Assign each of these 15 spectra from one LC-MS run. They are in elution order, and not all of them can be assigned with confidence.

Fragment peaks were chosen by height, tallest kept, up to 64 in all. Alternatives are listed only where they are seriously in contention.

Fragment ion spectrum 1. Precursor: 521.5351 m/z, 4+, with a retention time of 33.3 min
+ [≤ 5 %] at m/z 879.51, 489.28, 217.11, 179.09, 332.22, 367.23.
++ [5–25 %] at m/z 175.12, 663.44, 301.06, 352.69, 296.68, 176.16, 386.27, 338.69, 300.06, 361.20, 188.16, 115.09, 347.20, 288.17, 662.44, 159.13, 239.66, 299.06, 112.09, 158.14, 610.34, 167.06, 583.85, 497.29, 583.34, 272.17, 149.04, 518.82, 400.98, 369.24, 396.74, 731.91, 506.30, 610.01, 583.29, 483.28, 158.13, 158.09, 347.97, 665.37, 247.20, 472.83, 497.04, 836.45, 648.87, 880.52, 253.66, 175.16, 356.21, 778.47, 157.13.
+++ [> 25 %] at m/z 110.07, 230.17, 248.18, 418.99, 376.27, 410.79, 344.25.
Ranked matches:
  (tmt)-RHS(ph)EVETDSK(tmt)K(tmt) (99%)
Modifications: a TMT 6/10/11-plex tag on the N-terminus, phosphorylation on S3, a TMT 6/10/11-plex tag on K10 and a TMT 6/10/11-plex tag on K11; Bonds covered: 5 of 10
Annotation: 110.07 is immonium H, 112.09 is immonium R-NH3, 230.17 is tag ion, 253.66 is b2-NH3++, 296.68 is b3-H3PO4++, 361.20 is b4-H3PO4++, 376.27 is y1, 386.27 is b1, 410.79 is y3++, 497.04 is precursor-H3PO4++++, 497.29 is precursor-H3PO4++++ isotope, 506.30 is b2-NH3, 518.82 is y5++, 583.29 is b8-H3PO4++, 583.34 is y6++, 583.85 is y6++ isotope, 731.91 is y9-H3PO4++

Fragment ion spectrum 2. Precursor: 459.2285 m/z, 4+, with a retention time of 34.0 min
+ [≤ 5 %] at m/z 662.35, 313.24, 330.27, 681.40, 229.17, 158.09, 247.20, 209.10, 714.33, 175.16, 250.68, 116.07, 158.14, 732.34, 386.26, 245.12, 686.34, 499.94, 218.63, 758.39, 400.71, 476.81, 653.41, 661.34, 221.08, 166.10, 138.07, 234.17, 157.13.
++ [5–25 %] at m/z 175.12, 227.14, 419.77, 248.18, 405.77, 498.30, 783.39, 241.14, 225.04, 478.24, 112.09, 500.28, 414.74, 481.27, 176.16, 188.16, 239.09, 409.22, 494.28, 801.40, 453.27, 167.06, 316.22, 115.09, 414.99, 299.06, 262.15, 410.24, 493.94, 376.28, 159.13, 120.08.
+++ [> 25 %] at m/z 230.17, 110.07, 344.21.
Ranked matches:
  (tmt)-NHK(tmt)PS(ph)RS(ph)FSR (99%)
Modifications: a TMT 6/10/11-plex tag on the N-terminus, a TMT 6/10/11-plex tag on K3, phosphorylation on S5 and phosphorylation on S7; Bonds covered: 6 of 9
Annotation: 110.07 is immonium H, 112.09 is immonium R-NH3, 120.08 is immonium F, 158.09 is y1-NH3, 175.12 is y1, 230.17 is tag ion, 241.14 is b2++, 245.12 is y2-NH3, 262.15 is y2, 316.22 is a1, 344.21 is b1, 409.22 is y3, 419.77 is b3++, 453.27 is a2, 478.24 is y4-H3PO4, 481.27 is b2

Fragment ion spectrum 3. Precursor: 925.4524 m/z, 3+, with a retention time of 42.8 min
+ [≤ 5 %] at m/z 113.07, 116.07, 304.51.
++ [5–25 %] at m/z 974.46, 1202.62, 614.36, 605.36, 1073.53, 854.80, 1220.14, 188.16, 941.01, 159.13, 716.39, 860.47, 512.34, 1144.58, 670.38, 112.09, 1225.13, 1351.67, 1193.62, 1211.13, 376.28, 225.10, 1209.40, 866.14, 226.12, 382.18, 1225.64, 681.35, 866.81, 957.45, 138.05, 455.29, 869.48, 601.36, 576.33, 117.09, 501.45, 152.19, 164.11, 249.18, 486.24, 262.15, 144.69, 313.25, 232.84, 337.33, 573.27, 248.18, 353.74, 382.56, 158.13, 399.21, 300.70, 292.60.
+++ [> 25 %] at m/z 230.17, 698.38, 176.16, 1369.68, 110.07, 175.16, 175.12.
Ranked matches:
  (tmt)-S(ph)RSSS(ph)PGK(tmt)PQAVSSLNSSHSR (40%)
  (tmt)-SRS(ph)SS(ph)PGK(tmt)PQAVSSLNSSHSR (15%)
  (tmt)-SRSS(ph)S(ph)PGK(tmt)PQAVSSLNSSHSR (15%)
  (tmt)-S(ph)RS(ph)SSPGK(tmt)PQAVSSLNSSHSR (15%)
Annotation (best match): 110.07 is immonium H, 112.09 is immonium R-NH3, 175.12 is y1, 230.17 is tag ion, 262.15 is y2, 382.18 is y3-NH3, 399.21 is y3, 455.29 is b2-H3PO4, 486.24 is y4, 512.34 is int(PGK(tmt)), 573.27 is y5, 941.01 is y16++, 974.46 is y9, 1073.53 is y10, 1144.58 is y11, 1351.67 is y13-H2O, 1369.68 is y13

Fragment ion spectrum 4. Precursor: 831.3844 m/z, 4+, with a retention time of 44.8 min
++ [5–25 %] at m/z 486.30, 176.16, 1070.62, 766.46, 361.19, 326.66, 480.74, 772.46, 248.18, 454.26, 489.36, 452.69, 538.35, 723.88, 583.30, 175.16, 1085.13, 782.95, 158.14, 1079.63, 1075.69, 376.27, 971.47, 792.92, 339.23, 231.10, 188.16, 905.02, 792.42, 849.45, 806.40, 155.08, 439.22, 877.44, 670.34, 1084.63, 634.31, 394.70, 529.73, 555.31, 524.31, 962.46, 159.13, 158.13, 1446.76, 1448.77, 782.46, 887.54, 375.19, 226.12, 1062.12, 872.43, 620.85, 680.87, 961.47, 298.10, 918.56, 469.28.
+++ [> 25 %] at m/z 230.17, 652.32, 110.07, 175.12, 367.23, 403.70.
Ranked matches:
  (tmt)-HSES(ph)PGATELNM(ox)C(cam)HSNC(cam)QNK(tmt)PTLR (99%)
Modifications: a TMT 6/10/11-plex tag on the N-terminus, phosphorylation on S4, oxidation on M12, carbamidomethylation on C13, carbamidomethylation on C17 and a TMT 6/10/11-plex tag on K20; Bonds covered: 9 of 23
Annotation: 110.07 is immonium H, 155.08 is int(PG), 175.12 is y1, 226.12 is int(PGA), 230.17 is tag ion, 231.10 is int(TE), 298.10 is int(C(cam)H), 326.66 is b4-H3PO4++, 339.23 is a1, 367.23 is b1, 375.19 is b5-H3PO4++, 403.70 is b6-H3PO4++, 439.22 is b7-H3PO4++, 452.69 is b6++, 454.26 is b2, 469.28 is y4-NH3, 486.30 is y4, 529.73 is b8-H2O++, 555.31 is a3, 583.30 is b3, 652.32 is b4-H3PO4, 723.88 is y10++, 792.42 is y11++, 792.92 is y11++ isotope, 806.40 is b6-H3PO4, 872.43 is y12++, 877.44 is b7-H3PO4, 1446.76 is y10

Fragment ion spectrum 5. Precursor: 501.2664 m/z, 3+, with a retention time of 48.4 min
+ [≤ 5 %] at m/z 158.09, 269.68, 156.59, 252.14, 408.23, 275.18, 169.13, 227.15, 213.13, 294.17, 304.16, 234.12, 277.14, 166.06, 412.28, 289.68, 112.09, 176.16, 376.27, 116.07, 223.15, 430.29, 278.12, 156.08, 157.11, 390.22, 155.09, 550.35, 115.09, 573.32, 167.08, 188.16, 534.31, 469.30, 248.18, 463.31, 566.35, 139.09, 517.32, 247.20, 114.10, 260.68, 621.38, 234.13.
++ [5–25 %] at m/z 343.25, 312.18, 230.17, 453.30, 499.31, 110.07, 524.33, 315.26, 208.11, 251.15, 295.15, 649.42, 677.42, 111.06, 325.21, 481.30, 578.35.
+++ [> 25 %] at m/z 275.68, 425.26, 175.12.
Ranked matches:
  (tmt)-LVGMSEAC(cam)LHR (85%)
Modifications: a TMT 6/10/11-plex tag on the N-terminus and carbamidomethylation on C8; Bonds covered: 4 of 10
Annotation: 110.07 is immonium H, 112.09 is immonium R-NH3, 156.59 is y2++, 157.11 is y1-H2O, 158.09 is y1-NH3, 175.12 is y1, 213.13 is y3++, 230.17 is tag ion, 294.17 is y2-H2O, 295.15 is y2-NH3, 312.18 is y2, 315.26 is a1, 343.25 is b1, 408.23 is y3-NH3, 425.26 is y3

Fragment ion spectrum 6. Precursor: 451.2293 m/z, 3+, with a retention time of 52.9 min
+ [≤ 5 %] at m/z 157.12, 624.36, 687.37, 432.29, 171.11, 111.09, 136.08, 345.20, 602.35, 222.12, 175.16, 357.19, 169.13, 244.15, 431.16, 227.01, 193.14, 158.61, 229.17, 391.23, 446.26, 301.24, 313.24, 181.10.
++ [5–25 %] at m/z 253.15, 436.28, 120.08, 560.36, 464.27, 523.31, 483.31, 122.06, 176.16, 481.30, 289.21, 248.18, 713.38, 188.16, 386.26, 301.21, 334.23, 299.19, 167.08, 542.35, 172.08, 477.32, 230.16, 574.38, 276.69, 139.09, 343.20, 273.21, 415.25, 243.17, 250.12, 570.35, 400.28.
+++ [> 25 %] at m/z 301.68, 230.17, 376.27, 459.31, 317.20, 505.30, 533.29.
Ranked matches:
  (tmt)-SFS(ph)PTM(ox)K(tmt) (99%)
Modifications: a TMT 6/10/11-plex tag on the N-terminus, phosphorylation on S3, oxidation on M6 and a TMT 6/10/11-plex tag on K7; Bonds covered: 5 of 6
Annotation: 120.08 is immonium F, 230.17 is tag ion, 289.21 is a1, 317.20 is b1, 376.27 is y1, 436.28 is a2, 446.26 is b2-H2O, 459.31 is y2-CH4SO, 464.27 is b2, 505.30 is y2-H2O, 523.31 is y2, 533.29 is b3-H3PO4, 560.36 is y3-CH4SO, 624.36 is y3

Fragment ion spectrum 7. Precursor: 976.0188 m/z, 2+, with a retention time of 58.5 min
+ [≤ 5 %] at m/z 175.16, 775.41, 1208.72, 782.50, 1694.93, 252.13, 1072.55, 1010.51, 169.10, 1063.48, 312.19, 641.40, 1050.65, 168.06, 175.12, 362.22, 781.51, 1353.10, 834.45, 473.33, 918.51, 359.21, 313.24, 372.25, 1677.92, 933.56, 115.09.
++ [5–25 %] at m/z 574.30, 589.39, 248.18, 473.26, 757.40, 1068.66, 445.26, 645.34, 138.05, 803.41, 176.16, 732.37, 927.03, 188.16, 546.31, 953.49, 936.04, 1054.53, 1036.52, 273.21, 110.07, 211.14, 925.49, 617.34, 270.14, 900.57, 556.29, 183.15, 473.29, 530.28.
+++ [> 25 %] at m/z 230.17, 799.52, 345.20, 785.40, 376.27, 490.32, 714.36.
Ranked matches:
  (tmt)-DQTAS(ph)APATPLVNK(tmt) (95%)
Modifications: a TMT 6/10/11-plex tag on the N-terminus, phosphorylation on S5 and a TMT 6/10/11-plex tag on K14; Bonds covered: 10 of 13
Annotation: 169.10 is int(AP), 183.15 is int(PL-CO), 211.14 is int(PL), 230.17 is tag ion, 252.13 is int(PAT-H2O), 270.14 is int(PAT), 312.19 is int(TPL), 345.20 is b1, 376.27 is y1, 445.26 is a2, 473.26 is b2, 473.29 is y2-NH3, 490.32 is y2, 546.31 is a3, 556.29 is b3-H2O, 574.30 is b3, 589.39 is y3, 617.34 is a4, 645.34 is b4, 714.36 is b5-H3PO4, 782.50 is y5-NH3, 785.40 is b6-H3PO4, 799.52 is y5, 900.57 is y6, 927.03 is precursor-H3PO4++, 953.49 is b8-H3PO4, 1050.65 is y8-H2O, 1054.53 is b9-H3PO4, 1068.66 is y8, 1208.72 is y10-H3PO4

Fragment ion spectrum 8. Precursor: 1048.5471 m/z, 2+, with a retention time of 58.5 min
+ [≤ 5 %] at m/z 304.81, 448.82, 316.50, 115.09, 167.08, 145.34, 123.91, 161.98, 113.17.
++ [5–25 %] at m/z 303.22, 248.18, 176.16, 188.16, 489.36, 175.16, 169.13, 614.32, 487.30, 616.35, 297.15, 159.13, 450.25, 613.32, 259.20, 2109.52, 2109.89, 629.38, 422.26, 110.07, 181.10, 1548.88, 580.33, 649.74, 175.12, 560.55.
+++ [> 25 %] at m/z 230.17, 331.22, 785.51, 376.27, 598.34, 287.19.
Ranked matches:
  (tmt)-TPSTPVAC(cam)ST(ph)PAQLK(tmt) (45%)
  (tmt)-TPST(ph)PVAC(cam)STPAQLK(tmt) (20%)
  (tmt)-TPSTPVAC(cam)S(ph)TPAQLK(tmt) (15%)
Annotation (best match): 230.17 is tag ion, 297.15 is int(PAQ), 303.22 is a1, 331.22 is b1, 376.27 is y1, 487.30 is a3, 489.36 is y2, 598.34 is b4-H2O, 616.35 is b4, 785.51 is y5

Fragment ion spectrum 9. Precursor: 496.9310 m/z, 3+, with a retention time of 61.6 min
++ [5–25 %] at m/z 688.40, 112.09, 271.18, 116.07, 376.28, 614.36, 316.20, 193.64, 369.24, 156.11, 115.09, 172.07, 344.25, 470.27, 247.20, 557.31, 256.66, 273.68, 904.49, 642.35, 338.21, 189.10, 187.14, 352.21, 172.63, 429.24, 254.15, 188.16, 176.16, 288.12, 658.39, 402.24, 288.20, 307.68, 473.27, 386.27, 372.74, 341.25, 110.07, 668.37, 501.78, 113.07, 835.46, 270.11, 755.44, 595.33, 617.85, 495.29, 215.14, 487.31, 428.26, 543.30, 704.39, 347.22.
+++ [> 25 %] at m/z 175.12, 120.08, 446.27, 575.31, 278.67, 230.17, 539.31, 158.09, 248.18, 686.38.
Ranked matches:
  (tmt)-RTS(ph)FLEGTLR (90%)
  (tmt)-RT(ph)SFLEGTLR (5%)
Modifications: a TMT 6/10/11-plex tag on the N-terminus and phosphorylation on S3; Bonds covered: 7 of 9
Annotation (best match): 112.09 is immonium R-NH3, 120.08 is immonium F, 158.09 is y1-NH3, 175.12 is y1, 187.14 is int(TL-CO), 193.64 is b1++, 215.14 is int(TL), 230.17 is tag ion, 270.11 is int(EGT-H2O), 271.18 is y2-NH3, 278.67 is b3-H3PO4++, 288.12 is int(EGT), 288.20 is y2, 352.21 is b4-H3PO4++, 386.27 is b1, 428.26 is y4-H2O, 429.24 is y4-NH3, 446.27 is y4, 473.27 is b6-H3PO4++, 501.78 is b7-H3PO4++, 557.31 is y5-H2O, 575.31 is y5, 688.40 is y6, 835.46 is y7, 904.49 is y8-H3PO4

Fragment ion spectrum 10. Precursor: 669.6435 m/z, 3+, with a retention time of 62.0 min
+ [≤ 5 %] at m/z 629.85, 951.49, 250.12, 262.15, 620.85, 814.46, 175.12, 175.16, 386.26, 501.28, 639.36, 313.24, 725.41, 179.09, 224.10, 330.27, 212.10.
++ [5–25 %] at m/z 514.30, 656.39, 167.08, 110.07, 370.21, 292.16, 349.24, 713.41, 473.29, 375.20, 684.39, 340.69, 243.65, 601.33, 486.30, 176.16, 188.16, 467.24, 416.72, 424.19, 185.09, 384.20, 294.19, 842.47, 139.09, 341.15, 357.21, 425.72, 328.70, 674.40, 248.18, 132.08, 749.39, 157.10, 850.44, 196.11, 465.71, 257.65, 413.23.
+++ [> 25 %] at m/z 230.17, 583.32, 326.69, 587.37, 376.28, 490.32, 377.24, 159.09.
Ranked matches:
  (tmt)-FHS(ph)PSTTWS(ph)PNK(tmt) (85%)
  (tmt)-FHS(ph)PSTT(ph)WSPNK(tmt) (5%)
Modifications: a TMT 6/10/11-plex tag on the N-terminus, phosphorylation on S3, phosphorylation on S9 and a TMT 6/10/11-plex tag on K12; Bonds covered: 6 of 11
Annotation (best match): 110.07 is immonium H, 157.10 is int(PS-CO), 159.09 is immonium W, 167.08 is int(PS-H2O), 185.09 is int(PS), 212.10 is int(PN), 230.17 is tag ion, 257.65 is b2++, 292.16 is b3-H3PO4++, 294.19 is y3++, 328.70 is y4-H3PO4++, 340.69 is b4-H3PO4++, 341.15 is b3++, 349.24 is a1, 376.28 is y1, 377.24 is b1, 384.20 is b5-H3PO4++, 424.19 is b5-H2O++, 473.29 is y2-NH3, 486.30 is a2, 490.32 is y2, 514.30 is b2, 583.32 is b3-H3PO4, 587.37 is y3, 656.39 is y4-H3PO4, 842.47 is y5-H3PO4

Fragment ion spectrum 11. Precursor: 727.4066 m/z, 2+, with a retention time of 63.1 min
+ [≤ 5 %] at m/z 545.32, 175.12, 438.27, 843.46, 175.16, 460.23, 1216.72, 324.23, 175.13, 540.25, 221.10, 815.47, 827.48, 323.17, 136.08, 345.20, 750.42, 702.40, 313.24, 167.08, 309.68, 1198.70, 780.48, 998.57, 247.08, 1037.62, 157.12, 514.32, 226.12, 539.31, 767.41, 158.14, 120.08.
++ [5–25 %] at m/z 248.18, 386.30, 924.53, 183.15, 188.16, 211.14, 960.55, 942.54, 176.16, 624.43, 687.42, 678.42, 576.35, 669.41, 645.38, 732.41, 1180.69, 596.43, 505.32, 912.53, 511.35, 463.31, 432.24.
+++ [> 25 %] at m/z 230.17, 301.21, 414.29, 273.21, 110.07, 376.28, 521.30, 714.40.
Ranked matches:
  (tmt)-ALPLSS(ph)AEK(tmt) (85%)
  (tmt)-ALPLS(ph)SAEK(tmt) (10%)
Modifications: a TMT 6/10/11-plex tag on the N-terminus, phosphorylation on S6 and a TMT 6/10/11-plex tag on K9; Bonds covered: 7 of 8
Annotation (best match): 230.17 is tag ion, 273.21 is a1, 301.21 is b1, 324.23 is int(LPL), 376.28 is y1, 386.30 is a2, 414.29 is b2, 505.32 is y2, 511.35 is b3, 576.35 is y3, 596.43 is a4, 624.43 is b4, 645.38 is y4-H3PO4, 678.42 is precursor-H3PO4++, 732.41 is y5-H3PO4, 780.48 is b6-H3PO4, 942.54 is y7-H3PO4

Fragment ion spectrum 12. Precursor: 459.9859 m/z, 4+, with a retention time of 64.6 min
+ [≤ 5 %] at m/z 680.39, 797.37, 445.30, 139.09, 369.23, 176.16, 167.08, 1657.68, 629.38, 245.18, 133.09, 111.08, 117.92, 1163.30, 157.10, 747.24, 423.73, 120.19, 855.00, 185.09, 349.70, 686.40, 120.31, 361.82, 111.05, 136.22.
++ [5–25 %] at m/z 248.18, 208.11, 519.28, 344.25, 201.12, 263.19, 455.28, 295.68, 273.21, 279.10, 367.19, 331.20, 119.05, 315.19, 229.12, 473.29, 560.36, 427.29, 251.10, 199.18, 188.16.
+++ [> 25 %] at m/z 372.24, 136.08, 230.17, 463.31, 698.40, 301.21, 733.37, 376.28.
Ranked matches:
  (tmt)-AAM(ox)YDIISS(ph)PSK(tmt) (95%)
Modifications: a TMT 6/10/11-plex tag on the N-terminus, oxidation on M3, phosphorylation on S9 and a TMT 6/10/11-plex tag on K12; Bonds covered: 7 of 11
Annotation: 136.08 is immonium Y, 157.10 is int(PS-CO), 167.08 is int(PS-H2O), 185.09 is int(PS), 201.12 is int(IS), 229.12 is int(DI), 230.17 is tag ion, 251.10 is int(YD-CO), 273.21 is a1, 279.10 is int(YD), 301.21 is b1, 315.19 is y4-H3PO4++, 344.25 is a2, 372.24 is b2, 376.28 is y1, 445.30 is y2-H2O, 455.28 is b3-CH4SO, 463.31 is y2, 519.28 is b3, 560.36 is y3, 629.38 is y4-H3PO4, 733.37 is b5-CH4SO, 797.37 is b5

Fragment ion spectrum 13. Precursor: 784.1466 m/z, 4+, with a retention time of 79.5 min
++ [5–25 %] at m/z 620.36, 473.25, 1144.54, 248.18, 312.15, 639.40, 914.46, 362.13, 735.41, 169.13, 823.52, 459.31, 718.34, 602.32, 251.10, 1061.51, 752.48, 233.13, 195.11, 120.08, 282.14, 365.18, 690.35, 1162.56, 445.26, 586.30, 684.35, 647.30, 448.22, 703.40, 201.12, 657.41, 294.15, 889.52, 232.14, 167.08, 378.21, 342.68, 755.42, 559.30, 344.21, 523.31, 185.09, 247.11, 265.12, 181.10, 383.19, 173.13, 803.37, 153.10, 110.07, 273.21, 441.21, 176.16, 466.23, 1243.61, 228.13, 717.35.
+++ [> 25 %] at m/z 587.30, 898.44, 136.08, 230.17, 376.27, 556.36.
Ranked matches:
  (tmt)-NENPVDYTVQIPPSTTYAIT(ph)PM(ox)K(tmt) (98%)
Modifications: a TMT 6/10/11-plex tag on the N-terminus, phosphorylation on T20, oxidation on M22 and a TMT 6/10/11-plex tag on K23; Bonds covered: 11 of 22
Annotation: 136.08 is immonium Y, 167.08 is int(PS-H2O), 173.13 is int(TV-CO), 185.09 is int(PS), 195.11 is int(PP), 201.12 is int(TV), 228.13 is int(VQ), 230.17 is tag ion, 247.11 is int(YT-H2O), 265.12 is int(YT), 282.14 is int(PPS), 312.15 is int(PVD), 344.21 is b1, 376.27 is y1, 383.19 is int(PPST), 445.26 is a2, 459.31 is y2-CH4SO, 473.25 is b2, 523.31 is y2, 556.36 is y3-CH4SO, 559.30 is a3, 587.30 is b3, 620.36 is y3, 647.30 is int(PPSTTY), 684.35 is b4, 703.40 is y4-H3PO4, 898.44 is b6, 914.46 is y5, 1061.51 is b7, 1144.54 is b8-H2O, 1162.56 is b8, 1243.61 is b9-H2O

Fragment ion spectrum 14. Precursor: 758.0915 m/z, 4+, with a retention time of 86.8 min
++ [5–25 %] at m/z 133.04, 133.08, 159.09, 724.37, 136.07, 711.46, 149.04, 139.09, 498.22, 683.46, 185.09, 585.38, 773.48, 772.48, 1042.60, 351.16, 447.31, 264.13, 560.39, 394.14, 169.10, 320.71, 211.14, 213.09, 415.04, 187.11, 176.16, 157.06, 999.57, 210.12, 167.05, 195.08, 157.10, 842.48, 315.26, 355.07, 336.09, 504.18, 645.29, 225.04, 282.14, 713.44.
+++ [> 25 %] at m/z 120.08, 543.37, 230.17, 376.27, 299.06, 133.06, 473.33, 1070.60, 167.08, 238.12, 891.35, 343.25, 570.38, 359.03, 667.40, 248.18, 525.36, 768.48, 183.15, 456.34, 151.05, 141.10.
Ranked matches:
  (tmt)-LLSPAGSSGAPAS(ph)PAC(cam)SSPPSSEFMDVN (40%)
  (tmt)-LLSPAGSSGAPASPAC(cam)SS(ph)PPSSEFMDVN (20%)
  (tmt)-LLSPAGSSGAPASPAC(cam)SSPPS(ph)SEFMDVN (10%)
  (tmt)-LLSPAGSSGAPASPAC(cam)SSPPSS(ph)EFMDVN (10%)
Annotation (best match): 120.08 is immonium F, 133.04 is immonium C(cam), 133.06 is y1, 230.17 is tag ion, 264.13 is int(SPP-H2O), 282.14 is int(SPP), 315.26 is a1, 336.09 is int(PAS(ph)), 343.25 is b1, 394.14 is int(FMD), 456.34 is b2, 498.22 is int(PPSSE), 504.18 is int(PAS(ph)PA), 525.36 is b3-H2O, 543.37 is b3, 645.29 is int(PPSSEF), 683.46 is a5, 711.46 is b5, 768.48 is b6, 999.57 is b9, 1042.60 is a10, 1070.60 is b10

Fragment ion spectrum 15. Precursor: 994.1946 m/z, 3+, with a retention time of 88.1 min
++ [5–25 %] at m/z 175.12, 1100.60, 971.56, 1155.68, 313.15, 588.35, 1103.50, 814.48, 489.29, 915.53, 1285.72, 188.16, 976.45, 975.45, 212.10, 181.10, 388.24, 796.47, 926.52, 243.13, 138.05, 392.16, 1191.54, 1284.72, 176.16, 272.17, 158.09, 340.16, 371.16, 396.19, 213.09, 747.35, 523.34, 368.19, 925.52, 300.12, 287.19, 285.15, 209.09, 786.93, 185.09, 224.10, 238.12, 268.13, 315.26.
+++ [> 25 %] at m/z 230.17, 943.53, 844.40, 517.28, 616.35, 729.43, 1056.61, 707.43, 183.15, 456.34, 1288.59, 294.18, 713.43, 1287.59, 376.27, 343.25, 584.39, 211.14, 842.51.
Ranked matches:
  (tmt)-GTEVLLEEPLPLETARES(ph)PSFK(tmt) (85%)
  (tmt)-GTEVLLEEPLPLET(ph)ARESPSFK(tmt) (10%)
Modifications: a TMT 6/10/11-plex tag on the N-terminus, phosphorylation on S18 and a TMT 6/10/11-plex tag on K22; Bonds covered: 11 of 21
Annotation (best match): 230.17 is tag ion, 287.19 is b1, 376.27 is y1, 388.24 is b2, 489.29 is a3, 517.28 is b3, 523.34 is y2, 588.35 is a4, 616.35 is b4, 707.43 is y4, 729.43 is b5, 786.93 is y12-H3PO4++, 842.51 is b6, 971.56 is b7, 1100.60 is b8

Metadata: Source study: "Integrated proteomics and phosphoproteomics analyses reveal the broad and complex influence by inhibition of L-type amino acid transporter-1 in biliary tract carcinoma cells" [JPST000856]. Sample organism: Homo sapiens. Four biliary tract cancer cell lines were treated with the LAT1-specific inhibitor JPH203 to examine changes in protein expression and phosphorylation signalling. Treated and control samples of each cell line were labelled with tandem mass tags and analysed as whole proteome and as IMAC-enriched phosphoproteome, each labelled set split into several fractions. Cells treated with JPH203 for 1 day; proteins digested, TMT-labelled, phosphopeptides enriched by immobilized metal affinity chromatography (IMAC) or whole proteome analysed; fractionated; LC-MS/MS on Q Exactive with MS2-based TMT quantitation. Sample details: strain: KKU-100; material: biliary tract cancer cells; extract: IMAC phosphopeptide enrichment. Protease for the digest: trypsin. Spectra were acquired on Q Exactive.